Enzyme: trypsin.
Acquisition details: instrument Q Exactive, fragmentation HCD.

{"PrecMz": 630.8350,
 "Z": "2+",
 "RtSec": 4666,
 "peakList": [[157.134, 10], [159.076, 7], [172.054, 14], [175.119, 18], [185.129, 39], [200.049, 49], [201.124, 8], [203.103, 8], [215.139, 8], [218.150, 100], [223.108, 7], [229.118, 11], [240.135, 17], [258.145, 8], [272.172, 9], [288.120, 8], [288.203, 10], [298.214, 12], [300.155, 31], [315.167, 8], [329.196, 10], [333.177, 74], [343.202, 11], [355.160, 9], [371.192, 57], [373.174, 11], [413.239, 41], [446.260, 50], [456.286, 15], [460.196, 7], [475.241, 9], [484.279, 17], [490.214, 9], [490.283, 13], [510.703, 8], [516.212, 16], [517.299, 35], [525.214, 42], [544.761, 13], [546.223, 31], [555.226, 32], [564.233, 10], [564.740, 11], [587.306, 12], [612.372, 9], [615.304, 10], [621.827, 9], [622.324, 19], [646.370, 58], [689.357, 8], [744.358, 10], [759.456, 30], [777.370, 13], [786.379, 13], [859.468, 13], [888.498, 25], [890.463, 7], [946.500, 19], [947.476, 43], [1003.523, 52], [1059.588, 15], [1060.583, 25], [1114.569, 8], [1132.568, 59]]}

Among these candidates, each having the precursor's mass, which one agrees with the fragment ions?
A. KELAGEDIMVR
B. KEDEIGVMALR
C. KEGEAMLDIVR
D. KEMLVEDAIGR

B, i.e. KEDEIGVMALR. b and y ions that find a matching peak: 4 for A, 11 for B, 6 for C and 4 for D.

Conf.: confident, 99%
Fragment matches: y(1) at 175.12; b(2)-H2O at 240.14; b(2) at 258.15; y(2) at 288.20; internal-EIG at 300.16; b(3)-H2O at 355.16; b(3) at 373.17; y(4) at 490.28; a(5) at 587.31; b(5) at 615.30; precursor-H2O²⁺ at 621.83; precursor-NH3²⁺ at 622.32; y(6) at 646.37; y(7) at 759.46; y(8) at 888.50; y(9) at 1003.52; y(10)-H2O at 1114.57; y(10) at 1132.57